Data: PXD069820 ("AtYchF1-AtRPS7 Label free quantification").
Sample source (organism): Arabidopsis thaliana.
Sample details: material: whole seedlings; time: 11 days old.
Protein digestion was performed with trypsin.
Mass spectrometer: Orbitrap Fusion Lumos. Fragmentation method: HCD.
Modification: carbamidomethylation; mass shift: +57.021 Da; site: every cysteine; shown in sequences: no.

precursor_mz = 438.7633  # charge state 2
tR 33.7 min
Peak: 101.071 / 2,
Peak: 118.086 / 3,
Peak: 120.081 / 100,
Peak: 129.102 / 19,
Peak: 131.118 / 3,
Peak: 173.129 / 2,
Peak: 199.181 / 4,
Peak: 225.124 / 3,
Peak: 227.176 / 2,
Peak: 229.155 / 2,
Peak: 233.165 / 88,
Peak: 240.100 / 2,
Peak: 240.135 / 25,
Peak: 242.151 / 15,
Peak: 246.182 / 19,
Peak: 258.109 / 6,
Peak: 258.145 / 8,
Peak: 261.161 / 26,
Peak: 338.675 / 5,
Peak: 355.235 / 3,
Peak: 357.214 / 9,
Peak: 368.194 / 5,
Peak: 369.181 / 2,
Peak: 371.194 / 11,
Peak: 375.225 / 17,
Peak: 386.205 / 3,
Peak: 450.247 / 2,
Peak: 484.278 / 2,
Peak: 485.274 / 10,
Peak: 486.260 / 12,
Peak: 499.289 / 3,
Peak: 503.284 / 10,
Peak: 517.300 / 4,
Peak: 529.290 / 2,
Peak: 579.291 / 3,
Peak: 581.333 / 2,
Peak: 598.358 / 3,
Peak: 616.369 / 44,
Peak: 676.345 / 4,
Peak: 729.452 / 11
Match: FLLQEKV (high, 90%)
PTMs: none
Molecular formula: C42H69N9O11
Calculated monoisotopic mass: 875.5117 Da
Explained intensity: 90%
Precursor neutral mass: 875.512 Da
Residues the ladder does not order: none
Peak identities: 101.07 -> Q immonium | 118.09 -> y1+ | 120.08 -> F immonium | 199.18 -> internal-LL-CO | 227.18 -> internal-LL | 229.16 -> y2-NH3+ | 233.17 -> a2+ | 240.10 -> internal-QE-H2O | 240.14 -> internal-EK-H2O | 242.15 -> internal-LQ | 246.18 -> y2+ | 258.11 -> internal-QE | 258.15 -> internal-EK | 261.16 -> b2+ | 355.24 -> internal-LLQ | 357.21 -> y3-H2O+ | 368.19 -> internal-QEK-H2O | 371.19 -> internal-LQE | 375.23 -> y3+ | 386.21 -> internal-QEK | 484.28 -> internal-LLQE | 485.27 -> b4-NH3+ | 486.26 -> y4-NH3+ | 499.29 -> internal-LQEK | 503.28 -> y4+ | 598.36 -> y5-H2O+ | 616.37 -> y5+ | 729.45 -> y6+